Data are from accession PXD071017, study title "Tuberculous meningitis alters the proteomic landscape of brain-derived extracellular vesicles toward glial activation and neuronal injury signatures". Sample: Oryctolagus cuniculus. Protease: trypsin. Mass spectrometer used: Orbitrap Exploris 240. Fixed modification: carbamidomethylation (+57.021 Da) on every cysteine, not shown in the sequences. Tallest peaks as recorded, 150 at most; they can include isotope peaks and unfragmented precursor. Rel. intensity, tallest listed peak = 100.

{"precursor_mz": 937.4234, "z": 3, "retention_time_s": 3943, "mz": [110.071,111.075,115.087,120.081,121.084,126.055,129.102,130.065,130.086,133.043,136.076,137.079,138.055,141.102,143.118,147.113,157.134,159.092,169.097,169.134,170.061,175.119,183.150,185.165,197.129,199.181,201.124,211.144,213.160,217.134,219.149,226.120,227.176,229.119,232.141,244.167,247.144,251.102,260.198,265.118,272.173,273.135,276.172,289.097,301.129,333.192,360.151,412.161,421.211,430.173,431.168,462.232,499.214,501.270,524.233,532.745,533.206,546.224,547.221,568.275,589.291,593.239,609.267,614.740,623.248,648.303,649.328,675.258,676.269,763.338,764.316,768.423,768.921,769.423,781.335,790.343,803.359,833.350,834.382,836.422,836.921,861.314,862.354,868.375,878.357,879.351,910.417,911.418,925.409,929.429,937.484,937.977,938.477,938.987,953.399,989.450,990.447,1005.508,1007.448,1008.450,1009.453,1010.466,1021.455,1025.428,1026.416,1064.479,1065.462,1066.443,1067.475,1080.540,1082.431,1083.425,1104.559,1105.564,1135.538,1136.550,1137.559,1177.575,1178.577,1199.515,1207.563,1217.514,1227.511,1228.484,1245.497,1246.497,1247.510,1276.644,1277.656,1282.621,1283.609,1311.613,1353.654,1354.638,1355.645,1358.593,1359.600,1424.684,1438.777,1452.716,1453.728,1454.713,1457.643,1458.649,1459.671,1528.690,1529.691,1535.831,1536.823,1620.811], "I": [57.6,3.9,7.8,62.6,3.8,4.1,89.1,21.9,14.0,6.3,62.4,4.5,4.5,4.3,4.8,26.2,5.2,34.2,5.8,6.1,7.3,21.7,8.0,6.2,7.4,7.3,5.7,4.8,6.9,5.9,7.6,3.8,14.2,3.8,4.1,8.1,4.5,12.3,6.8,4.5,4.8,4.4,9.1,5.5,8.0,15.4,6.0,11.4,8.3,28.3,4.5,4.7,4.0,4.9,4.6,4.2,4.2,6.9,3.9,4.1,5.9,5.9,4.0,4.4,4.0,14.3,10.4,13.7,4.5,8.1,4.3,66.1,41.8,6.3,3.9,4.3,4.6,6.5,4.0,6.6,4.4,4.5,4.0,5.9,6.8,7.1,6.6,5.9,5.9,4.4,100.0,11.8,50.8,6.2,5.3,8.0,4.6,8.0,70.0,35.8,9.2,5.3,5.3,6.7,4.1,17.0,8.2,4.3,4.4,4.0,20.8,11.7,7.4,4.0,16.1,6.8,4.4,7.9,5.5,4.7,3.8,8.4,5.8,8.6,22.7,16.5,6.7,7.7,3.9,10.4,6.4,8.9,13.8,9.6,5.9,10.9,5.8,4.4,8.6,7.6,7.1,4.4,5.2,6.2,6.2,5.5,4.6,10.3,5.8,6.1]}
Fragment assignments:
147.113	y1
333.192	y2
462.232	y3
648.303	y5
763.338	y6
1007.448	y8
1135.538	y9
568.275	y9^2+
1282.621	y10
1353.654	y11
1452.716	y12
430.173	b3
593.239	b4
764.316	b6
878.357	b7
1025.428	b8
1082.431	b9
1245.497	b10
623.248	b10^2+
1358.593	b11
1457.643	b12
1528.690	b13
129.102	y1-H2O
130.086	y1-NH3
989.450	y8-H2O
412.161	b3-H2O
861.314	b7-NH3
431.168	b7-NH3^2+
533.206	b9-NH3^2+
1227.511	b10-H2O
1228.484	b10-NH3
614.740	b10-NH3^2+
265.118	a2
185.165	internal IV-CO
213.160	internal IV
273.135	internal YH-CO
276.172	internal FK
301.129	internal YH
546.224	internal PFDGE
675.258	internal PFDGEE
110.071	Imm-H
120.081	Imm-F
136.076	Imm-Y
159.092	Imm-W
111.075	Imm-H iso1
121.084	Imm-F iso1
137.079	Imm-Y iso1
990.447	y8-H2O iso1
1008.450	y8 iso1
1009.453	y8 iso2
1083.425	b9 iso1
1136.550	y9 iso1
1137.559	y9 iso2
1246.497	b10 iso1
1247.510	b10 iso2
1359.600	b11 iso1
1453.728	y12 iso1
1458.649	b12 iso1
1529.691	b13 iso1
Proposed peptides:
1. EYHYGNNFGYIVAFKPFDGEEWK (90%)
PTMs: none
Explained intensity: 51%
Bonds covered: 17 of 22
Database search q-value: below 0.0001
From protein: Contactin-1 (CNTN1, G1SX46)
Location: 733-755
Neutral mass: 2809.248 Da